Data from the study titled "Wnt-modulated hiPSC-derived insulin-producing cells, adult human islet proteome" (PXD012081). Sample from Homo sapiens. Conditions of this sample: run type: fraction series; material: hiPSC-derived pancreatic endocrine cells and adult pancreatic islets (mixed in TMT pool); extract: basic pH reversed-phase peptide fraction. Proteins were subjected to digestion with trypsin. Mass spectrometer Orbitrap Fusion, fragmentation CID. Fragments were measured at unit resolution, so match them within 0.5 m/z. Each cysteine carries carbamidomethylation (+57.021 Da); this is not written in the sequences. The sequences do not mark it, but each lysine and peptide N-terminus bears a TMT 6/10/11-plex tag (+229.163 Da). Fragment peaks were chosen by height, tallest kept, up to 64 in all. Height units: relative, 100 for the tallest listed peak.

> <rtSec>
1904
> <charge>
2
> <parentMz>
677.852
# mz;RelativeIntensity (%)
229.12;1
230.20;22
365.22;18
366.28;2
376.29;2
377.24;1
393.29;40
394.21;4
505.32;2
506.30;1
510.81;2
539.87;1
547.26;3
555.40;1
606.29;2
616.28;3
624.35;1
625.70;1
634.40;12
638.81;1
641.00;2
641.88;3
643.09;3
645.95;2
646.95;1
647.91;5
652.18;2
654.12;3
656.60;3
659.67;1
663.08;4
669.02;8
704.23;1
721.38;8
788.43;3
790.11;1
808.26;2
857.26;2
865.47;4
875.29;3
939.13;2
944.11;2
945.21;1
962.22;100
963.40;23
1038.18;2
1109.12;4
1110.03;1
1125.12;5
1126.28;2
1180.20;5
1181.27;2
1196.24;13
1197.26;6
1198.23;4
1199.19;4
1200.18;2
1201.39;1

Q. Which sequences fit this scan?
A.
#1 YPGSPGSYAAR, probability 0.99

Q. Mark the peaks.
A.
365.22	a1
393.29	b1
394.21	b1 M+1
547.26	b3
616.28	b4-H2O
634.40	b4
669.02	precursor-H2O^2
721.38	y7
788.43	b6
808.26	y8
857.26	b7-H2O
865.47	y9
875.29	b7
962.22	y10
963.40	y10 M+1